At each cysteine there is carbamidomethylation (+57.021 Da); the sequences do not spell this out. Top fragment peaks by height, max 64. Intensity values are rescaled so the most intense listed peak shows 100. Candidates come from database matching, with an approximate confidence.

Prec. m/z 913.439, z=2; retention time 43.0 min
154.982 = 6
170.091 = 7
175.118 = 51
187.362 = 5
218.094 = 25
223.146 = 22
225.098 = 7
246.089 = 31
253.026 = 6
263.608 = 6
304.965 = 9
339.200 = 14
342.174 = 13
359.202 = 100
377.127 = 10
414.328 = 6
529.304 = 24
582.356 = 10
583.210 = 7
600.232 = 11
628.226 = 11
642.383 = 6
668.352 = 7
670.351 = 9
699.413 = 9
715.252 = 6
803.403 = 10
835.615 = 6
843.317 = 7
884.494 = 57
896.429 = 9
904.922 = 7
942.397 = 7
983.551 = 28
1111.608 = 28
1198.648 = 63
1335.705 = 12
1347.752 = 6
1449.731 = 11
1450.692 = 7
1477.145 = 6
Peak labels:
175.12: y1
359.20: y3
529.30: y5
642.38: y6
699.41: y7
884.49: y9
983.55: y10
1111.61: y11
1198.65: y12
1335.71: y13
668.35: y13^2
1449.73: y14
246.09: b2
377.13: b3
628.23: b5
715.25: b6
843.32: b7
942.40: b8
342.17: y3-NH3
218.09: a2
600.23: a5
904.92: parent-NH3^2
225.10: HS internal
Best match: NMMNHSQVGQGIGIPSR (confidence 99%)
Calculated monoisotopic mass: 1824.8723 Da; Matched intensity: 78%; Bond coverage: 12 of 16; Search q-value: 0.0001; Observed mass: 1824.863 Da

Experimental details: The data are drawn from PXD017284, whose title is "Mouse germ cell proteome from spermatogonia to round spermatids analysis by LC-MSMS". The sample originates from Mus musculus. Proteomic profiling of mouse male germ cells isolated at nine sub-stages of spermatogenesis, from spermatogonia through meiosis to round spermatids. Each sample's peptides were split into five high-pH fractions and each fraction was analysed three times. Experimental condition: material: male germ cells; fraction: fraction 5. Proteins were proteolysed with trypsin. The measurements used Q Exactive HF as the mass spectrometer and HCD for fragmentation.